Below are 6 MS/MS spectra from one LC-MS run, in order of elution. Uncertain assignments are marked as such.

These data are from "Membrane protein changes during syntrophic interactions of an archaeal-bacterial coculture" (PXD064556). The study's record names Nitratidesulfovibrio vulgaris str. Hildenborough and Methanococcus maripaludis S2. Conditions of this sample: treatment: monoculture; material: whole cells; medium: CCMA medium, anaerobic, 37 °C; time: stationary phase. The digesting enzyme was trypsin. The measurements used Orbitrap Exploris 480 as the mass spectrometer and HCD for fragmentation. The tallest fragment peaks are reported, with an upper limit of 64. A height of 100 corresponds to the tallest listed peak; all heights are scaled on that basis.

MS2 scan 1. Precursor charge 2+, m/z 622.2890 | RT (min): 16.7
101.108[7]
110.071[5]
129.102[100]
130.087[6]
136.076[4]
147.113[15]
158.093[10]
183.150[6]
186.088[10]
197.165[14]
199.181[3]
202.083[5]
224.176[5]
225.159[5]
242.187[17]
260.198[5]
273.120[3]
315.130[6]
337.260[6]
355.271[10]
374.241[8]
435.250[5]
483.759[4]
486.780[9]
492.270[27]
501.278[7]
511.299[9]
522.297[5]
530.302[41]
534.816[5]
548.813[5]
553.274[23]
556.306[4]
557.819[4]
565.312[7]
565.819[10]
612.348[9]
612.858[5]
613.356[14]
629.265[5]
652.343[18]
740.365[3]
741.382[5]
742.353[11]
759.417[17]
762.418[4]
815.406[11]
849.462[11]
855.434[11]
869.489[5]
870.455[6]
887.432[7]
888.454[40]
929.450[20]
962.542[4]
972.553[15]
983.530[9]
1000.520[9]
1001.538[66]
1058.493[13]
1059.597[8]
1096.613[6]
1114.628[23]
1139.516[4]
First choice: NAENYVGSAYR
Reliability: fairly high
PTMs: none; Elemental formula: C53H78N16O19; Precursor error: +0.4 ppm; Protein match: Tungsten-containing formylmethanofuran dehydrogenase 2 subunit C (fwdC, P0CW43); Specificity: one end was not made by the enzyme
Labelled peaks: 136.076 immonium Y, 158.093 a2, 186.088 b2, 315.130 b3, 553.274 y5, 652.343 y6, 815.406 y7, 929.450 y8, 1058.493 y9

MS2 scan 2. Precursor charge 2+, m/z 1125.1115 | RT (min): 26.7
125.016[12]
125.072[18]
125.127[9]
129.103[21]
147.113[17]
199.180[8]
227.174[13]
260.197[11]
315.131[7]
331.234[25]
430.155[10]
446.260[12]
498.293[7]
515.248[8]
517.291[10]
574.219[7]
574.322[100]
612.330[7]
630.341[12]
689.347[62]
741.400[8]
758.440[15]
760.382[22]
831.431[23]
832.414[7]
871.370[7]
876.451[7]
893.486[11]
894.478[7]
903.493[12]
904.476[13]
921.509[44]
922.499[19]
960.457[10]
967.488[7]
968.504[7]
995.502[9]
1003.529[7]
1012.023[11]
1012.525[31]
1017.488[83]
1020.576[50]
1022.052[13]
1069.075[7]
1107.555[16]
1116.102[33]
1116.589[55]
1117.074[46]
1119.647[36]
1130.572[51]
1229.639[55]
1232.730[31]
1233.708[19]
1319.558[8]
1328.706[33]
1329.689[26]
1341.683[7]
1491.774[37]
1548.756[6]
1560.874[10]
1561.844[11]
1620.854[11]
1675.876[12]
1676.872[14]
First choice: ILSTTNKYVVIGEAAN(+0.98)GADAIK
Reliability: high
PTMs: deamidation on N16; Elemental formula: C99H165N25O34; Precursor error: +5.9 ppm; Protein match: Chemotaxis protein CheY (cheY, Q6LYQ5)
Labelled peaks: 129.103 y1-H2O, 147.113 y1, 199.180 a2, 227.174 b2, 260.197 y2, 315.131 internal-AAN(+0.98)G, 331.234 y3, 446.260 y4, 498.293 b5-H2O, 517.291 y5, 574.322 y6, 612.330 b6-H2O, 630.341 b6, 689.347 y7, 758.440 b7, 760.382 y8, 831.431 y9, 893.486 b18-H2O^2, 903.493 b8-H2O, 904.476 b8-NH3, 921.509 b8, 960.457 y10, 968.504 y19^2, 995.502 b20^2, 1003.529 b9-NH3, 1012.023 y20^2, 1017.488 y11, 1020.576 b9, 1116.102 p-H2O^2, 1116.589 p-NH3^2, 1119.647 b10, 1130.572 y12, 1229.639 y13, 1232.730 b11, 1328.706 y14, 1491.774 y15, 1560.874 b15, 1675.876 b16, 1676.872 b16 isotope

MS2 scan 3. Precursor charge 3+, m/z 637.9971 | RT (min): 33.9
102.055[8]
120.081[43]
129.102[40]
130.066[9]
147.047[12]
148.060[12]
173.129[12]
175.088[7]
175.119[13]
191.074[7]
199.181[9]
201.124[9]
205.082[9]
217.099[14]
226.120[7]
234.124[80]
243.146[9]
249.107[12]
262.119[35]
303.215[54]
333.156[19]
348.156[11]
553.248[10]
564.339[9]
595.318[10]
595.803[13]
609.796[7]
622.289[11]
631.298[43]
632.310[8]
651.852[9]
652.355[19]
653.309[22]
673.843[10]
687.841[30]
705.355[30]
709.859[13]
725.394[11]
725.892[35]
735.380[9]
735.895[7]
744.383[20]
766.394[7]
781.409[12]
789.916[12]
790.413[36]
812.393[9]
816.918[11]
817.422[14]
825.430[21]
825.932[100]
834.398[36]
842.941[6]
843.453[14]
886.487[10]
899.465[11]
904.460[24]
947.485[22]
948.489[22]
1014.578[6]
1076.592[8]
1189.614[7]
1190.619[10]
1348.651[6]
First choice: NFAEFLNKIEGTEDKR at M+1
Reliability: fairly high
PTMs: none; Elemental formula: C84H131N23O28; Protein match: HEAT repeat protein (MMP1033, Q6LYF8)
Labelled peaks: 102.055 immonium E, 120.081 immonium F, 175.119 y1, 234.124 a2, 243.146 internal-NK, 262.119 b2, 303.215 y2, 333.156 b3, 348.156 internal-FAE, 595.318 y10^2, 631.298 y5-NH3, 651.852 y11^2, 652.355 y11^2 isotope, 673.843 b12-H2O^2, 705.355 y6, 725.394 y12^2, 725.892 y12^2 isotope, 781.409 y13-NH3^2, 789.916 y13^2, 790.413 y13^2 isotope, 816.918 y14-NH3^2, 817.422 y14-NH3^2 isotope, 825.430 y14^2, 825.932 y14^2 isotope, 834.398 y7, 947.485 y8, 948.489 y8 isotope, 1189.614 y10, 1190.619 y10 isotope

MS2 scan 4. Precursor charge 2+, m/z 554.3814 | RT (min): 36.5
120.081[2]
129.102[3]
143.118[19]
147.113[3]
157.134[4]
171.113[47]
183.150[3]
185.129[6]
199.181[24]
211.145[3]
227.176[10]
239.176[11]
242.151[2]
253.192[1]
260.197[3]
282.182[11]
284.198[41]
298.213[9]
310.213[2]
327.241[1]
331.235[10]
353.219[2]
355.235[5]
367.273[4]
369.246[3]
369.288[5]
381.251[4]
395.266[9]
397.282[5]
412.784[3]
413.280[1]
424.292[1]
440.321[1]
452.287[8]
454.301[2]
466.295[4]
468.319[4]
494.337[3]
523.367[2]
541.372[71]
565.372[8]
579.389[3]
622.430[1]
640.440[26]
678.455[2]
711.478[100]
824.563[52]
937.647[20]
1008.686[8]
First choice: VALIAVPIALK
Reliability: high
PTMs: none; Elemental formula: C54H98N12O12; Precursor error: +5.0 ppm; Protein match: Tetrahydromethanopterin S-methyltransferase subunit A (or900, Q6LWY9); Specificity: one end was not made by the enzyme
Labelled peaks: 129.102 y1-H2O, 143.118 a2, 147.113 y1, 157.134 internal-AL-CO, 171.113 b2, 183.150 internal-PI-CO, 185.129 internal-AL, 199.181 internal-LI-CO, 211.145 internal-PI, 227.176 internal-LI, 260.197 y2, 282.182 internal-PIA, 284.198 b3, 298.213 internal-ALI, 310.213 internal-VPI, 331.235 y3, 369.288 a4, 381.251 internal-IAVP, 395.266 internal-PIAL, 397.282 b4, 412.784 y8^2, 440.321 a5, 468.319 b5, 541.372 y5, 640.440 y6, 711.478 y7, 824.563 y8, 937.647 y9, 1008.686 y10

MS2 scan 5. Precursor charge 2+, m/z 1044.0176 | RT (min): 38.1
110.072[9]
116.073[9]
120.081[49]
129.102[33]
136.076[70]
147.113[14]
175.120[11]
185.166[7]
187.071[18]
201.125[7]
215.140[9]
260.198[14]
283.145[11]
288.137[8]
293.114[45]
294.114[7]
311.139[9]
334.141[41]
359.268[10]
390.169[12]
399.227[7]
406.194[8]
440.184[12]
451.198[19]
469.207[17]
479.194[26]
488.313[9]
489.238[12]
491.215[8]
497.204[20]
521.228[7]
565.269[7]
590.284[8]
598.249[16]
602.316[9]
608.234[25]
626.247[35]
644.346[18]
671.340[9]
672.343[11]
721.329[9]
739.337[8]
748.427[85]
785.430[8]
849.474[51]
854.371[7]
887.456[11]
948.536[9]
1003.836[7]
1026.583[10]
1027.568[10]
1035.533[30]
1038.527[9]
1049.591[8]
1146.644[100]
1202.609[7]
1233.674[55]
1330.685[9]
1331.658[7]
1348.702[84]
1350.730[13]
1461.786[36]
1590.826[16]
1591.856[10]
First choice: EGFYEIDSPTVTPYEVLK
Reliability: high
PTMs: none; Elemental formula: C97H143N19O32; Precursor error: +2.9 ppm; Protein match: Glycine--tRNA ligase (glyS, Q6M0Q7); Specificity: one end was not made by the enzyme
Labelled peaks: 120.081 immonium F, 129.102 y1-H2O, 136.076 immonium Y, 147.113 y1, 187.071 b2, 201.125 internal-TV, 260.198 y2, 283.145 internal-FY-CO, 293.114 internal-YE, 311.139 internal-FY, 334.141 b3, 359.268 y3, 390.169 internal-PYE, 399.227 internal-PTVT, 440.184 internal-FYE, 469.207 a4, 479.194 b4-H2O, 488.313 y4, 489.238 internal-PYEV, 491.215 internal-TPYE, 497.204 b4, 521.228 internal-YEID, 598.249 a5, 602.316 internal-PYEVL, 608.234 b5-H2O, 626.247 b5, 739.337 b6, 748.427 y6, 849.474 y7, 948.536 y8, 1049.591 y9, 1146.644 y10, 1233.674 y11, 1330.685 y12-H2O, 1348.702 y12, 1461.786 y13, 1590.826 y14

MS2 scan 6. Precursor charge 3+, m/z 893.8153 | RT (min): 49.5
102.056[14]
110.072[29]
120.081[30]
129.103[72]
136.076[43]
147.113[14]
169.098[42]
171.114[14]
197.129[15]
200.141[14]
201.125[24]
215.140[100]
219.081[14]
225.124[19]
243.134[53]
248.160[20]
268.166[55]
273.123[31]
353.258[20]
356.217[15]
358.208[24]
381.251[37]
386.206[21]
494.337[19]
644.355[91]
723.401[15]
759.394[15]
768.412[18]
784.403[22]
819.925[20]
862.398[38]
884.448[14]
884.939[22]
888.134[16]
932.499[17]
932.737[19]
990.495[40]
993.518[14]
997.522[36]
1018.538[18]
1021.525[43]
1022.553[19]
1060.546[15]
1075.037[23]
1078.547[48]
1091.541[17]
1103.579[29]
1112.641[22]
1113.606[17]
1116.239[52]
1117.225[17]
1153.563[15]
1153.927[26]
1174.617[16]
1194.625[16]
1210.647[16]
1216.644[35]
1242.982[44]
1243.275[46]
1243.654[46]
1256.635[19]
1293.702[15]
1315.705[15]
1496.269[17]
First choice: MSLSDAVKN(+0.98)GIIAHEAIAYYIAVTK
Reliability: low
Labelled peaks: 102.056 immonium E, 110.072 immonium H, 129.103 y1-H2O, 136.076 immonium Y, 147.113 y1, 201.125 y4-NH3^2, 219.081 b2, 248.160 y2, 784.403 b15^2, 819.925 b16^2, 888.134 p-NH3^3, 993.518 b19^2, 1075.037 b20^2, 1112.641 y10, 1174.617 y22^2, 1216.644 b23^2